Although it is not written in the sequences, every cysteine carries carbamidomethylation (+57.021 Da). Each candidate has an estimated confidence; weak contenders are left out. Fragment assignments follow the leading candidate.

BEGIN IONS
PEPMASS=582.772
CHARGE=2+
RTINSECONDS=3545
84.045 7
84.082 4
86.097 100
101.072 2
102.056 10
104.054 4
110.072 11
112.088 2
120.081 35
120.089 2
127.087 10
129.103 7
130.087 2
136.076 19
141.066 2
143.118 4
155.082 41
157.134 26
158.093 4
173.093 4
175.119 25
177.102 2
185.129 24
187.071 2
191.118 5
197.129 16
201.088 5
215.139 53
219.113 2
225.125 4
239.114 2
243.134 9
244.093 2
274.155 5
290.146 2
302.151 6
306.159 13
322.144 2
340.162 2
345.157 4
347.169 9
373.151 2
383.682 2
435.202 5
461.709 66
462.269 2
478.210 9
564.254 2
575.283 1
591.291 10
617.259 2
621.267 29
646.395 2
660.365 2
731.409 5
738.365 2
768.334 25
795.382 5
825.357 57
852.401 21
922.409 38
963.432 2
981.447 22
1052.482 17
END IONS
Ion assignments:
- 175.119: y1 +R
- 306.159: y2 +M
- 435.202: y3 +E
- 621.267: y5 +GE
- 768.334: y6 +F
- 825.357: y7 +G
- 922.409: y8 +P
- 461.709: y8²⁺
- 243.134: b2 +EL
- 158.093: y1-NH3
- 225.125: b2-H2O
- 102.056: a1
- 215.139: a2
- 127.087: int. PG-CO
- 155.082: int. PG
- 187.071: int. GE
- 302.151: int. PGF
- 617.259: int. PGFGEE
- 84.045: immonium E-H2O
- 86.097: immonium L/I
- 104.054: immonium M
- 112.088: immonium R-NH3
- 120.081: immonium F
Best hit: ELPGFGEEMR
Match confidence: secure, 99%
Not ruled out: none found
Modified residues: none | Chemical formula: C50H77N13O17S | Matched intensity: 67% | Bonds covered: 7 of 9 | From protein: Molybdopterin adenylyltransferase (Pden_0501, A1AZB9) | Protein positions: 102-111 | Organism: Paracoccus denitrificans | Precursor neutral mass: 1163.529 Da | Order not shown by the fragments: E1-L2, G6-E7
Further peaks fit a co-eluting peptide: IAEGGFLMGDR (2+), giving b2 185.129, y2 290.146, y3 347.169, y4 478.210, b6 575.283, y5 591.291, y6 738.365, y7 795.382, y8 852.401, y9 981.447, y10 1052.482

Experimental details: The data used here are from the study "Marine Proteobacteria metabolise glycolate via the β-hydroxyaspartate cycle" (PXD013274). The analysed material came from Paracoccus denitrificans PD1222. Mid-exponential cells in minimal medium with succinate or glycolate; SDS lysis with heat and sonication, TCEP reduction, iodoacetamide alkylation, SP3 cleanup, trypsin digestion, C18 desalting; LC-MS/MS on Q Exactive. Sample conditions: strain: PD1222; material: cells; time: mid-exponential phase; extract: SDS lysate, tryptic peptides (SP3). Protease used: trypsin. Mass spectrometer used: Q Exactive.